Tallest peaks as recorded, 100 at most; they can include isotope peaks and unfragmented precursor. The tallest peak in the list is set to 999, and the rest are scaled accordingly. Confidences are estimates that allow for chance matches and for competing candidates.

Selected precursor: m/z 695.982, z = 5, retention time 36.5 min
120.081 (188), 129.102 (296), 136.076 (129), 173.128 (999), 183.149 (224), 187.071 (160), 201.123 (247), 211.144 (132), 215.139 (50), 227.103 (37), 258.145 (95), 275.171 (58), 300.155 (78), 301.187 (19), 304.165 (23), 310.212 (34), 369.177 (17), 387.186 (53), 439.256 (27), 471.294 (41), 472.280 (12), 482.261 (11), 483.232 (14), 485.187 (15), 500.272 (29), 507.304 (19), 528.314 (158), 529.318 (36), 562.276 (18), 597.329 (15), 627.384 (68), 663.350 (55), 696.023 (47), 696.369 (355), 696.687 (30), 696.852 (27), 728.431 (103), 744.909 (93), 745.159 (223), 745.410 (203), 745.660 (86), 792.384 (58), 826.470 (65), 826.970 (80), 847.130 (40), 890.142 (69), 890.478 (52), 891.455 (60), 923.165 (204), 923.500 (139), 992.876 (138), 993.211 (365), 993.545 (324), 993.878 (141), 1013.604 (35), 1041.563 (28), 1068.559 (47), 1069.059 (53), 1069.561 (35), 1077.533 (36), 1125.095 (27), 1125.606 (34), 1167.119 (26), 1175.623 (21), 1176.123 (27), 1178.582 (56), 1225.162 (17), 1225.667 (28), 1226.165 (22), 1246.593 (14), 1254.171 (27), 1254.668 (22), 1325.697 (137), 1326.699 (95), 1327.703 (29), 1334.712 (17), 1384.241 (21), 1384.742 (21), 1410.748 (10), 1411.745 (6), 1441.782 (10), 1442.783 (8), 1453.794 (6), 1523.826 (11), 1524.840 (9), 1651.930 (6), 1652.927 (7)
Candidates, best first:
  SLGEIPIVESEIKKEAGELKPEEEITVGPVQK (confidence 90%)
Formula: C154H259N37O53; Monoisotopic mass: 3474.8709 Da; Share of listed intensity explained: 59%; Source protein: Coatomer subunit beta (COPB1, P53618); Position in protein: 482-513; Precursor neutral mass: 3474.874 Da
Interpreted peaks:
129.10 y1-H2O
173.13 a2
183.15 int. IP-CO
187.07 int. GE
201.12 b2
211.14 int. IP
215.14 int. IT
227.10 int. PE
258.15 b3
275.17 y2
300.16 int. LGE
310.21 int. PIV
369.18 b4-H2O
387.19 b4
439.26 int. PIVE
471.29 y4
472.28 a5
482.26 b5-H2O
485.19 int. PEEE
500.27 b5
528.31 y5
529.32 y5 isotope
597.33 b6
627.38 y6
663.35 y12 2+
728.43 y7
992.88 y27 3+
993.21 y27 3+ isotope
993.55 y27 3+ 2nd isotope
993.88 y27 3+ 3rd isotope
1325.70 y12
1326.70 y12 isotope
1327.70 y12 2nd isotope
1453.79 y13

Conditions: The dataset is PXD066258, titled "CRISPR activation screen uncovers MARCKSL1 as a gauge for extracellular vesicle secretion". The sample analysed here came from Homo sapiens. Peptides were produced with trypsin as the protease. Peptide fragmentation: HCD.